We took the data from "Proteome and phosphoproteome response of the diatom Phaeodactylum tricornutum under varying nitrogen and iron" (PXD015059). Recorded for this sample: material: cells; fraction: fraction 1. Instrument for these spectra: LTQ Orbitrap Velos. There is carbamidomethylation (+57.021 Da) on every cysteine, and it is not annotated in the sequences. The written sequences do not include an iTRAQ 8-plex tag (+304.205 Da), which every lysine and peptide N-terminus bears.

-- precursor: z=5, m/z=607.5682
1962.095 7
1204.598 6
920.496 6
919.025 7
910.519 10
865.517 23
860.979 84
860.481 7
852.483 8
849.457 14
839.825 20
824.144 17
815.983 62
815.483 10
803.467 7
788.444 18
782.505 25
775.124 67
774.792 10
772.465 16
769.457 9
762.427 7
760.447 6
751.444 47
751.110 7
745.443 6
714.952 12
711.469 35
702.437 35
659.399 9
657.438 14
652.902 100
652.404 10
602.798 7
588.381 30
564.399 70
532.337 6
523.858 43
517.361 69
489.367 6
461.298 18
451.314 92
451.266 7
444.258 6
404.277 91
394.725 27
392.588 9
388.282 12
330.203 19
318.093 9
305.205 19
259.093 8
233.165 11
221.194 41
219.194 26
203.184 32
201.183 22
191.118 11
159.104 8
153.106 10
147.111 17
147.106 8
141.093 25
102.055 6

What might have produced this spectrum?
VLPKEEVSDDVKAFLK
Conf.: very strong

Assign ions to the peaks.
652.902 -> b6++; 451.314 -> y1; 404.277 -> b1; 860.979 -> b10++; 564.399 -> y2; 517.361 -> b2; 775.124 -> b13+++; 815.983 -> y9++; 751.444 -> b12+++; 523.858 -> b4++; 702.437 -> b7++; 711.469 -> y3; 588.381 -> b5++; 782.505 -> y4; 865.517 -> y10++; 839.825 -> y14+++; 788.444 -> internal-PKEE; 824.144 -> b14+++; 772.465 -> y8++; 657.438 -> y6++; 714.952 -> y7++; 910.519 -> b11++; 659.399 -> internal-PKE; 318.093 -> internal-SDD; 259.093 -> internal-EE; 803.467 -> b9++; 762.427 -> internal-DDVK; 102.055 -> imm(E); 489.367 -> a2

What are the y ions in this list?
y1, y2, y3, y4, y6, y7, y8, y9, y10 and y14.

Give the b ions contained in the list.
b1, b2, b4, b5, b6, b7, b9, b10, b11, b12, b13 and b14.

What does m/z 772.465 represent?
The annotation at m/z 772.465 is y8++, which stands for the last 8 residues (DDVKAFLK), charge 2+.

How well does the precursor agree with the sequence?
The error is -5.0 ppm, given a calculated m/z of 607.5712.